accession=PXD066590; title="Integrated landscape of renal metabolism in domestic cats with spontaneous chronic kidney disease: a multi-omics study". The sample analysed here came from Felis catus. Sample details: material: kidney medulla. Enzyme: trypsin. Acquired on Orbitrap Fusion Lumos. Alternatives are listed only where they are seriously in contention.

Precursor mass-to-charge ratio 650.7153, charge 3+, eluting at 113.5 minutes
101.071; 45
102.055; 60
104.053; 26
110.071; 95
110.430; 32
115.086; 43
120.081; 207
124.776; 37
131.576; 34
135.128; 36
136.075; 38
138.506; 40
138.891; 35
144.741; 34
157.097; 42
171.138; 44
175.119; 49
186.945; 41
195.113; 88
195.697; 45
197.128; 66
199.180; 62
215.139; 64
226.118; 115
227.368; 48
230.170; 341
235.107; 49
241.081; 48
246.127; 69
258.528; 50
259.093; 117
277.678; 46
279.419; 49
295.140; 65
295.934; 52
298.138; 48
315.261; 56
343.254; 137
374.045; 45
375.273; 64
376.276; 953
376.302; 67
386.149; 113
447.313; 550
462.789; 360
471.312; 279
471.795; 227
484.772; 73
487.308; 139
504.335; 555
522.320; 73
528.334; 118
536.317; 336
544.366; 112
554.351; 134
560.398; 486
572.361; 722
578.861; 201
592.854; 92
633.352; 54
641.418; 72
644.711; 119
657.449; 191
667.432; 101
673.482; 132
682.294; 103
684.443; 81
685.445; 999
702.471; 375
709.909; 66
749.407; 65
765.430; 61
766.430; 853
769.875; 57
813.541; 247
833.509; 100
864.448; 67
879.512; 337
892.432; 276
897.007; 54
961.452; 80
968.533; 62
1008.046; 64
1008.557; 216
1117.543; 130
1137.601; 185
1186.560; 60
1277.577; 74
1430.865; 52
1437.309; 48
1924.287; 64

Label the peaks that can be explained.
376.276 is y1 +K[TMT6plex] | 504.335 is y2 +Q | 766.430 is y4 +DF | 879.512 is y5 +L | 1008.557 is y6 +E | 1137.601 is y7 +E | 813.541 is b5 | 471.795 is b6^2 +E | 536.317 is b7^2 +E | 592.854 is b8^2 +L | 487.308 is y2-NH3 | 749.407 is y4-NH3 | 462.789 is b6-H2O^2 | 644.711 is precursor-H2O^3 | 101.071 is immonium Q | 102.055 is immonium E | 120.081 is immonium F | 230.170 is intact tag

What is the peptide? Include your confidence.
LQTLK[TMT6plex]EELDFQK[TMT6plex] (prob. 0.85) / LTQLK[TMT6plex]EELDFQK[TMT6plex] (prob. 0.15)
Two adjacent residues could be the other way round.

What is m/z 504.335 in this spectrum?
The annotation at m/z 504.335 is y2, which stands for the last 2 residues (QK), charge 1+.